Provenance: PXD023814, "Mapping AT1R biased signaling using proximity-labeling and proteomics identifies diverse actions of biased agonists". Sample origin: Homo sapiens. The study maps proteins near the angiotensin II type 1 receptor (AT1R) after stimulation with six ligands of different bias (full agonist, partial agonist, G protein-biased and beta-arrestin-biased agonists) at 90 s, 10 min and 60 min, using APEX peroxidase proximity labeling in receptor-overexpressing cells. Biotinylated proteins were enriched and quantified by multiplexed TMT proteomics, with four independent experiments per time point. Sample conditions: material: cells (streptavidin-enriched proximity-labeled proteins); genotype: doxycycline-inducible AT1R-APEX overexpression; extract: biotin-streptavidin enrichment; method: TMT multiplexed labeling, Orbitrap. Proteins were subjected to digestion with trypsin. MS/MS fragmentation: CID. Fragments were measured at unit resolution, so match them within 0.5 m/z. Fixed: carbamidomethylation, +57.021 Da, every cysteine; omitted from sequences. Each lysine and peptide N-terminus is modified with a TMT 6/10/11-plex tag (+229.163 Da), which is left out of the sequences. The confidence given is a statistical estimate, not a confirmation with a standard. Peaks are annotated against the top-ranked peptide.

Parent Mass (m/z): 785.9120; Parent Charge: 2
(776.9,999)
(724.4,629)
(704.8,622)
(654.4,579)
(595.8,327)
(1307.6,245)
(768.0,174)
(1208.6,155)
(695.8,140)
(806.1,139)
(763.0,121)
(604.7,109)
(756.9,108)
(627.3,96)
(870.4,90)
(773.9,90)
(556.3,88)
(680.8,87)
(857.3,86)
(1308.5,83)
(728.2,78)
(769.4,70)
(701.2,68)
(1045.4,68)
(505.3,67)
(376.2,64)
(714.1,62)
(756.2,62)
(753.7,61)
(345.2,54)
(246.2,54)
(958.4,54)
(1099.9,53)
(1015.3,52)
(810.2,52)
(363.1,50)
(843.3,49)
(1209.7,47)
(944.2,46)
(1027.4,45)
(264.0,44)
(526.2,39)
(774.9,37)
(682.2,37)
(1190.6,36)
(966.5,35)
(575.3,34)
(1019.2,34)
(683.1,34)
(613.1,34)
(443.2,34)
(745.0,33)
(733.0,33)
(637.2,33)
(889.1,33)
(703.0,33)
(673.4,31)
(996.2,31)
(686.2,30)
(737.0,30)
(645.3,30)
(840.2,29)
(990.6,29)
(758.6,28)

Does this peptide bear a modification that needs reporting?
No.

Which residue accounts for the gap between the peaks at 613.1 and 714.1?
A residue mass of 101.0, that of threonine (T), matches the observed gap of 101.0.

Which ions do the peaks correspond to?
264.0 y3 +TGS | 363.1 y4 +V | 526.2 y5 +Y | 613.1 y6 +S | 714.1 y7 +T | 843.3 y8 +E | 1015.3 y10 +AT | 443.2 b2 +NV | 556.3 b3 +I | 627.3 b4 +A | 728.2 b5 +T | 857.3 b6 +E | 958.4 b7 +T | 1045.4 b8 +S | 1208.6 b9 +Y | 1307.6 b10 +V | 246.2 y3-H2O | 345.2 y4-H2O | 1027.4 b8-H2O | 1190.6 b9-H2O | 776.9 p-H2O++ | 1209.7 b9 M+1 | 1308.5 b10 M+1

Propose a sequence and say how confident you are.
#1 NVIATETSYVTGS: near certain

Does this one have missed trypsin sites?
No site was missed.

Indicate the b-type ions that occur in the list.
b2, b3, b4, b5, b6, b7, b8, b9 and b10.

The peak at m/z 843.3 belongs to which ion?
The annotation at m/z 843.3 is y8, which stands for the last 8 residues (ETSYVTGS), charge 1+.